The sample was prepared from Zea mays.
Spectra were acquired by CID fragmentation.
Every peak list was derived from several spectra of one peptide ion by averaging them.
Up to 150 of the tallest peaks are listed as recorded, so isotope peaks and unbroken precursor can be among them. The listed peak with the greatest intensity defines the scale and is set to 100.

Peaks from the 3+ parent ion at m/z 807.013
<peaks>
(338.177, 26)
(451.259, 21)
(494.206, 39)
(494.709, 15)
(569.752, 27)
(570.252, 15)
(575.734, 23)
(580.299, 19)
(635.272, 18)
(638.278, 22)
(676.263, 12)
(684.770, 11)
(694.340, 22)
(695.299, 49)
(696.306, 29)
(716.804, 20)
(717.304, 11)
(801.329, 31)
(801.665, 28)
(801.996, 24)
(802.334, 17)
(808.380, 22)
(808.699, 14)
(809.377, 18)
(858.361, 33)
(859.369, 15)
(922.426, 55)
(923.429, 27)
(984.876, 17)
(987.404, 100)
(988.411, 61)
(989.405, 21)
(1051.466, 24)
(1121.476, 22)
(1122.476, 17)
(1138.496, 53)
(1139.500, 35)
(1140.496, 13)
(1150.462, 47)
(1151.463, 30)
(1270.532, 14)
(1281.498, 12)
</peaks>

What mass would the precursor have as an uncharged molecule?
2418.017 Da, where the mass equals 3 times (m/z − 1.00728).

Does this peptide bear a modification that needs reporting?
No, there is none to report.

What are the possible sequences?
SHADNLGYEYMSENNNEIYR (99%)

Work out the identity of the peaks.
b9	987.404
b9 M+1	988.411
y7	922.426
y9	1138.496
b7	695.299
b10	1150.462
b9++	494.206
y9 M+1	1139.500
b8	858.361
precursor-NH3+++	801.329
b10 M+1	1151.463
b7 M+1	696.306
precursor-NH3+++ M+1	801.665
y9++	569.752
y7 M+1	923.429
y2	338.177
precursor-NH3+++ M+2	801.996
y8	1051.466
b10++	575.734
y5	694.340
y9-NH3	1121.476
b6	638.278
b9 M+2	989.405
y3	451.259
y11++	716.804
y4	580.299
y10++	635.272
precursor-NH3+++ M+3	802.334
a10	1122.476
b17++	984.876
y9++ M+1	570.252
b8 M+1	859.369
b9++ M+1	494.709
y9 M+2	1140.496
b12-NH3++	676.263
b11	1281.498
y11++ M+1	717.304
b12++	684.770

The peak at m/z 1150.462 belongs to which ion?
The signal at m/z 1150.462 is annotated b10: the first 10 residues (SHADNLGYEY), charge 1+.

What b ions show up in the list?
b6, b7, b8, b9, b10, b11, b12 and b17.

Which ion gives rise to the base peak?
m/z 987.404 = b9; the first 9 residues (SHADNLGYE), charge 1+.

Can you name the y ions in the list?
y2, y3, y4, y5, y7, y8, y9, y10 and y11.